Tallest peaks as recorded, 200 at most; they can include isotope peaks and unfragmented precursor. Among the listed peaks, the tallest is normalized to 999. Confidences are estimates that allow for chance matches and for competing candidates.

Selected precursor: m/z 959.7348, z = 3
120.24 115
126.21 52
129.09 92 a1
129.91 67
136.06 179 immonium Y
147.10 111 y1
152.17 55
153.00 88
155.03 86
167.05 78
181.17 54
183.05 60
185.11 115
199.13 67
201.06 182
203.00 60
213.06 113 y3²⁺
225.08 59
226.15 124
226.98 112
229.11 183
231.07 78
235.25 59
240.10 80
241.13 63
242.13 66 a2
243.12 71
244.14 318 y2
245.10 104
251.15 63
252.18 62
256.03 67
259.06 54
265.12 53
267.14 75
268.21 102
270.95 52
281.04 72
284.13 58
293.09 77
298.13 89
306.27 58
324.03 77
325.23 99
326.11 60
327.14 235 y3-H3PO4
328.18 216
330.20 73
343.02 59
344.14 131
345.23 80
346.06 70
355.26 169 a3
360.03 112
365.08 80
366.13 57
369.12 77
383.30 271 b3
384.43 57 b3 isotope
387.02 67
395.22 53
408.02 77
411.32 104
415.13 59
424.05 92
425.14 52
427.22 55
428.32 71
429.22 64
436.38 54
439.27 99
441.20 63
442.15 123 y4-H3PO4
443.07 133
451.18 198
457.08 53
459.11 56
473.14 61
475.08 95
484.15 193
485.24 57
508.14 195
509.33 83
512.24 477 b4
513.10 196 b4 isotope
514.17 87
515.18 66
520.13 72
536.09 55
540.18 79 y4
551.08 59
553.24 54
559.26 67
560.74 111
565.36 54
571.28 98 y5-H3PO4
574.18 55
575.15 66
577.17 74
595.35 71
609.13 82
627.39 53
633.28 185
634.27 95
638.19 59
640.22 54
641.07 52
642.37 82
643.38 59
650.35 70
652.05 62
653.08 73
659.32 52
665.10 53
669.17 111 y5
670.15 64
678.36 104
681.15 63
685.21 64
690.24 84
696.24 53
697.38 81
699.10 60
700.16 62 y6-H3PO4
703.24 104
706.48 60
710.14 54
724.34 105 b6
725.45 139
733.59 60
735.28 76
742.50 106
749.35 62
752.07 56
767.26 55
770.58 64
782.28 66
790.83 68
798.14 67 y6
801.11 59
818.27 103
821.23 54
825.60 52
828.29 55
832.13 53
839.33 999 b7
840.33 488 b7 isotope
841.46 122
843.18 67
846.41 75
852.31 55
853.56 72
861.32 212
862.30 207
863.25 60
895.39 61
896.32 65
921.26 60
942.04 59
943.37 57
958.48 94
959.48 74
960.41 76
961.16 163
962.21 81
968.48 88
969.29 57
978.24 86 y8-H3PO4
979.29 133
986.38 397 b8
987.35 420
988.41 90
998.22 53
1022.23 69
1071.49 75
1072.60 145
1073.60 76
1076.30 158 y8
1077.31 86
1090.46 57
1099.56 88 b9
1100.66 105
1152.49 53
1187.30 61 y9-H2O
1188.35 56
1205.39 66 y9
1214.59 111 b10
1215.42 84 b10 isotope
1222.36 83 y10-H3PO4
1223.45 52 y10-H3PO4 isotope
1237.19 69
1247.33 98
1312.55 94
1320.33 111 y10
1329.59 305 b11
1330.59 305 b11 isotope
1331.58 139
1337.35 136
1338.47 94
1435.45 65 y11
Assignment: RIIEPDDFLDDLDDEDYEEDT(+79.97)PK
Chance of being right: 99%
Other candidates: none in contention
Elemental formula: C120H178N27O53P
Theoretical neutral mass: 2876.1801 Da
Precursor mass error: +0.9 ppm
Protein match: Zinc finger protein ubi-d4 (Dpf2, Q61103)
Position in protein: 156-178
Protein's organism: Mus musculus

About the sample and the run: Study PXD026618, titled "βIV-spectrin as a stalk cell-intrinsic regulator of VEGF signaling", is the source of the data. Biological source: Mus musculus. Experimental condition: material: endothelial cells; extract: phosphopeptide enrichment, TiO2. Tandem mass spectra were obtained on Orbitrap Fusion Lumos. Fragment masses are of low resolution, good to about 0.5 m/z.